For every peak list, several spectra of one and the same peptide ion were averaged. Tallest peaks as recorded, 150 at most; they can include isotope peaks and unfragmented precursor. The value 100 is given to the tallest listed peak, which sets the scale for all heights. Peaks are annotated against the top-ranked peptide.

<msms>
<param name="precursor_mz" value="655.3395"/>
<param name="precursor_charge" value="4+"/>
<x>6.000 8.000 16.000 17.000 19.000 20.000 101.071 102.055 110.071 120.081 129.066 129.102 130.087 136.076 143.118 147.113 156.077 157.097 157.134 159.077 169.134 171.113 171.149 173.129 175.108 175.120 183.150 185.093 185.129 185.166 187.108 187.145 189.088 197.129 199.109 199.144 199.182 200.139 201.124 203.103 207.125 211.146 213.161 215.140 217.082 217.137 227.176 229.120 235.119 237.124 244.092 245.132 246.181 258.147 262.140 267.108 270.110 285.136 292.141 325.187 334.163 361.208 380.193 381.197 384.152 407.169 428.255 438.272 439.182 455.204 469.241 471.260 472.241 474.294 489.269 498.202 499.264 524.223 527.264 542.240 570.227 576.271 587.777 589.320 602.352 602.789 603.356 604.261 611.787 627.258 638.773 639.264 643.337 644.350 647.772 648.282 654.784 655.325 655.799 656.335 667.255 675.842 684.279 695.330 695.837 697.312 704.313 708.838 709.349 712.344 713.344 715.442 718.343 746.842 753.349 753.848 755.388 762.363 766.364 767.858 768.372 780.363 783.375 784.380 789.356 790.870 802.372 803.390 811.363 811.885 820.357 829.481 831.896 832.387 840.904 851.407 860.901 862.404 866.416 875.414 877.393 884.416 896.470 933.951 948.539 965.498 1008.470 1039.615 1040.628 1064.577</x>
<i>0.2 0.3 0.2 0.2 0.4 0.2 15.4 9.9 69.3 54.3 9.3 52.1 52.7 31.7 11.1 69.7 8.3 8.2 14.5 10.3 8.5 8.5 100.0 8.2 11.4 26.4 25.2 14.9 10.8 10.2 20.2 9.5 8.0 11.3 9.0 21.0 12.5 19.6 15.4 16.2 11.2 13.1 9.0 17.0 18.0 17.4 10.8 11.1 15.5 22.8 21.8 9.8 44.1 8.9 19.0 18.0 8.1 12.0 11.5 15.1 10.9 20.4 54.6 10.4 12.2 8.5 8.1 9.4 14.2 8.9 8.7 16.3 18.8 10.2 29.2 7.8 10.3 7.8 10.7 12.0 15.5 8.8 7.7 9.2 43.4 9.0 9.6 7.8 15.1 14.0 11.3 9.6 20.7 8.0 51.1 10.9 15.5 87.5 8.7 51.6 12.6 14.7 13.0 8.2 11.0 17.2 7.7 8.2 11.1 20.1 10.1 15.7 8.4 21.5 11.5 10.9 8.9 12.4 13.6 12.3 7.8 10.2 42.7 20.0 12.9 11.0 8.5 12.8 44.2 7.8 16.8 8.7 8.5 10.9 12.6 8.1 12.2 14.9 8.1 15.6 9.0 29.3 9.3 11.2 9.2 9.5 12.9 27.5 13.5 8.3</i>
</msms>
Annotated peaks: {"147.113": "y1 +K", "246.181": "y2 +V", "361.208": "y3 +D", "489.269": "y4 +Q", "245.132": "y4(2+)", "602.352": "y5 +L", "715.442": "y6 +I", "829.481": "y7 +N", "1039.615": "y9 +PL", "380.193": "b3 +IEH", "527.264": "b4 +F", "712.344": "b6 +QG", "783.375": "b7 +A", "896.470": "b8 +L", "708.838": "b13(2+)", "129.102": "y1-H2O", "130.087": "y1-NH3", "471.260": "y4-H2O", "472.241": "y4-NH3", "766.364": "b7-NH3", "215.140": "a2", "499.264": "a4", "755.388": "a7", "270.110": "int(N[Deamidated]GP)", "292.141": "int(GPH)", "325.187": "int(PLN)", "384.152": "int(NN[Deamidated]GP)", "407.169": "int(N[Deamidated]GPH)", "438.272": "int(PLNI)", "455.204": "int(GPHY)", "542.240": "int(EHFQ)", "101.071": "Q immonium", "102.055": "E immonium", "110.071": "H immonium", "120.081": "F immonium", "136.076": "Y immonium", "381.197": "b3 13C", "603.356": "y5 13C", "709.349": "b13(2+) 13C", "713.344": "b6 13C", "784.380": "b7 13C", "1040.628": "y9 13C"}
Top hit: IEHFQGALNN[Deamidated]GPHYPLNILQDVK (85%); else IEHFQGALN[Deamidated]NGPHYPLNILQDVK (15%)
Positional isomers that this scan does not fully resolve.
Mods: deamidation on N10; Formula: C119H180N32O35; Calculated monoisotopic mass: 2617.3289 Da; Bond coverage: 14 of 22

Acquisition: Organism of origin: Escherichia coli. These are HCD spectra.